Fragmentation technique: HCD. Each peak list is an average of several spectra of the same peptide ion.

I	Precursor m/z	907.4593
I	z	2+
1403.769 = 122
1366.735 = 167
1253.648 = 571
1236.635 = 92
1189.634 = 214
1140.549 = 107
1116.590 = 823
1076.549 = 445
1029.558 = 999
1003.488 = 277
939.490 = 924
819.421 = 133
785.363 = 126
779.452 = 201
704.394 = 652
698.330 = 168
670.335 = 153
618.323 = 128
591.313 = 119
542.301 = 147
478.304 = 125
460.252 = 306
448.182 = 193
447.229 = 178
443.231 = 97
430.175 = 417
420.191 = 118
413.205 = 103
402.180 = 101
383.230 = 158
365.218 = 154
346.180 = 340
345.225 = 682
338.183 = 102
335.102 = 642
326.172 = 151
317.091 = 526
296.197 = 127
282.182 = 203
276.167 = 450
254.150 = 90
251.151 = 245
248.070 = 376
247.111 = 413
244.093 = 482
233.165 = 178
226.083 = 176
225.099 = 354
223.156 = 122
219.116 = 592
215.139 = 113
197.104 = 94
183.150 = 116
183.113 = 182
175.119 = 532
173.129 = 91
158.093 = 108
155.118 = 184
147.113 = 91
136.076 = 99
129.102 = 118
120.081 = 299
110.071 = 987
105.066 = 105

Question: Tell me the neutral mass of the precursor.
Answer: With 1.00728 as the proton mass, (m/z − 1.00728) × 2 = 1812.904 Da.

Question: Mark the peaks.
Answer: 175.119 = y1 +R, 276.167 = y2 +T, 591.313 = y5 +SVE, 704.394 = y6 +L, 819.421 = y7 +D, 1029.558 = y9 +PI, 1116.590 = y10 +S, 1253.648 = y11 +H, 1366.735 = y12 +L, 248.070 = b2 +SC[+57.0215], 335.102 = b3 +S, 448.182 = b4 +L, 698.330 = b6 +LH, 785.363 = b7 +S, 158.093 = y1-NH3, 618.323 = y11-H2O^2, 317.091 = b3-H2O, 430.175 = b4-H2O, 420.191 = a4, 670.335 = a6, 197.104 = HS-CO internal, 223.156 = LH-CO internal, 225.099 = HS internal, 251.151 = LH internal, 326.172 = PID internal, 338.183 = LHS internal, 413.205 = SPID internal, 110.071 = Imm-H

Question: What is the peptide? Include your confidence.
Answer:
1) SC[+57.0215]SLLHSPIDLSVETR | secure

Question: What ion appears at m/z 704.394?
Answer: The ion observed at m/z 704.394 is y6. It represents the last 6 residues (LSVETR), charge 1+.

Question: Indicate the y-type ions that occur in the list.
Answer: y1, y2, y5, y6, y7, y9, y10, y11 and y12.

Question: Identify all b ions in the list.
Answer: b2, b3, b4, b6 and b7.

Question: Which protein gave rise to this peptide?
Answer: 5-methyltetrahydropteroyltriglutamate--homocysteine methyltransferase (metE, P25665), residues 322 to 337.